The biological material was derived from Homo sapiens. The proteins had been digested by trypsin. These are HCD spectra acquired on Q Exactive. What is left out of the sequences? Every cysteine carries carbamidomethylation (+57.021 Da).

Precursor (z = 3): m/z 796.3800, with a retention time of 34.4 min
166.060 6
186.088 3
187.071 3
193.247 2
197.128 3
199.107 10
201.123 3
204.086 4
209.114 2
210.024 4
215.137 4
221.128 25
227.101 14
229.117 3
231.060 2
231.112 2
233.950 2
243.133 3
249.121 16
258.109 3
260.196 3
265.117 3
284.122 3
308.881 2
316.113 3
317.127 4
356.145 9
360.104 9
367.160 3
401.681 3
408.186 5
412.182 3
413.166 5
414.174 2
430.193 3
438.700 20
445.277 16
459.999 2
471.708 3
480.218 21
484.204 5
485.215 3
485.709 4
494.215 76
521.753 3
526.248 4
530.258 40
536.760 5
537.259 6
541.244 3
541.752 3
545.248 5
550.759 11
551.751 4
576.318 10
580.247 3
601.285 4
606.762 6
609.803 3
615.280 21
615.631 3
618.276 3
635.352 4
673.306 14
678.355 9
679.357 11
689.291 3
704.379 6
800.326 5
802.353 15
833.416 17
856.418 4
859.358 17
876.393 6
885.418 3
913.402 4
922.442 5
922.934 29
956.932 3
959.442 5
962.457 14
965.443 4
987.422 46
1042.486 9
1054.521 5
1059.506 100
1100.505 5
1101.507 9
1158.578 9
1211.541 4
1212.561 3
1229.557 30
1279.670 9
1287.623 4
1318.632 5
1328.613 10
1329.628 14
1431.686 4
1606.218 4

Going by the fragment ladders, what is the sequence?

Precursor neutral mass is 2386.118 Da (m/z 796.3800, charge state 3+).

y ladder, read from the C-terminal end, beginning with water plus a proton (19.018):
y2 260.196: +241.178 = tentatively K + L/I, order unknown
y4 445.277: +185.081 = tentatively A + N, or G + Q, order unknown
y5 576.318: +131.041 = M
y6 704.379: +128.061 = Q
y7 833.416: +129.037 = E
y8 962.457: +129.041 = E
y9 1059.506: +97.049 = P
y10 1158.578: +99.072 = V
y11 1287.623: +129.045 = E
Last y ion to MH+: 1099.50 = a gap, not read here

b ladder (N-terminus first), start = proton (1.007):
b1 166.060: +165.053 = H with the terminal +27.99
b3 408.186: +242.126 = tentatively E + L/I, or K + N, order unknown
b4 545.248: +137.062 = H
b5 673.306: +128.058 = Q
b6 802.353: +129.047 = E
b7 859.358: +57.005 = G
b8 987.422: +128.064 = Q
b9 1100.505: +113.083 = L/I
b10 1229.557: +129.052 = E
b11 1328.613: +99.056 = V

These singly charged ions give only part of the sequence: (fo)-H[242.126]HQEGQLEVPEEQM[185.081][241.178]. L stands for leucine or isoleucine, which have the same mass.

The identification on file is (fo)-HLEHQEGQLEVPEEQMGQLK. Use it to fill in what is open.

242.126 Da is LE, whose residues add up to 242.127.
185.081 Da is GQ, whose residues add up to 185.080.
241.178 Da is LK, whose residues add up to 241.179.
The whole peptide comes to 2386.122 Da, against 2386.118 measured.

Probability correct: 0.90
Assigned peaks:
260.196	y2
445.277	y4
576.318	y5
704.379	y6
833.416	y7
962.457	y8
1059.506	y9
530.258	y9^2
1158.578	y10
1287.623	y11
166.060	b1
408.186	b3
545.248	b4
673.306	b5
802.353	b6
401.681	b6^2
859.358	b7
430.193	b7^2
987.422	b8
494.215	b8^2
1100.505	b9
550.759	b9^2
1229.557	b10
615.280	b10^2
1328.613	b11
1042.486	y9-NH3
521.753	y9-NH3^2
485.215	b8-H2O^2
485.709	b8-NH3^2
541.752	b9-H2O^2
1211.541	b10-H2O
606.762	b10-NH3^2
186.088	internal-GQ
187.071	internal-EG
197.128	internal-VP
199.107	internal-PE-CO
201.123	internal-EV-CO
215.137	internal-LE-CO
227.101	internal-PE
229.117	internal-EV
243.133	internal-LE
258.109	internal-QE
317.127	internal-QMG
356.145	internal-PEE
484.204	internal-PEEQ